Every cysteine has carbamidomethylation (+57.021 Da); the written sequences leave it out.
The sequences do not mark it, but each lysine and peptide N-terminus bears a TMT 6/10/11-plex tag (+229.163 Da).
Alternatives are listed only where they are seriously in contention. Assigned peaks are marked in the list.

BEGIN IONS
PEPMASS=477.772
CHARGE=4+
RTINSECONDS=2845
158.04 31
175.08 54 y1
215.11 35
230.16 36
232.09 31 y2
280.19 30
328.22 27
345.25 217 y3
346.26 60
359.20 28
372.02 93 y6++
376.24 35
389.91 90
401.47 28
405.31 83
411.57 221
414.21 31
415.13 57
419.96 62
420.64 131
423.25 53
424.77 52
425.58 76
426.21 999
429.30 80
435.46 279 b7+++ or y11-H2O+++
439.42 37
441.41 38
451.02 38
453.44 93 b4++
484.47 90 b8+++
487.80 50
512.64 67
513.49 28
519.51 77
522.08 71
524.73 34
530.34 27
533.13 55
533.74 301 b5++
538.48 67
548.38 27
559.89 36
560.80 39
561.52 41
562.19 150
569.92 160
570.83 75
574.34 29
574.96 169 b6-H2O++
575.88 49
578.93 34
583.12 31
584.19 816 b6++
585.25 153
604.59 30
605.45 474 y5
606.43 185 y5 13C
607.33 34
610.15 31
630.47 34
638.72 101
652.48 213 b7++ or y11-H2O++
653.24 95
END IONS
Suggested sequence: KNFGCTHFIIGR
Confidence in the match: near certain
Close rivals: n/a
Molecular formula: C81[13C]8H140N22[15N]2O20S | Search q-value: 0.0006

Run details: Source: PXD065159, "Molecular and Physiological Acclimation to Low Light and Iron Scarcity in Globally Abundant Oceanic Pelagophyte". The material is from Pelagomonas calceolata. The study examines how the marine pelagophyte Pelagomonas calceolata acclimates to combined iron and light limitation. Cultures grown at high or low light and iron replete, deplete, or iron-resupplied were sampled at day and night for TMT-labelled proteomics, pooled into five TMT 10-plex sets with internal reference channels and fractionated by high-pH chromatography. Conditions of this sample: strain: CCMP1756; material: cells; medium: Aquil synthetic seawater; mixed conditions: iron replete, deplete and resupply at high and low light, day and night, plus pooled reference; fraction: 4. Digestion protease: trypsin. Run on LTQ Orbitrap Velos, fragmented with CID. MS2 resolution: low (0.5 m/z tolerance).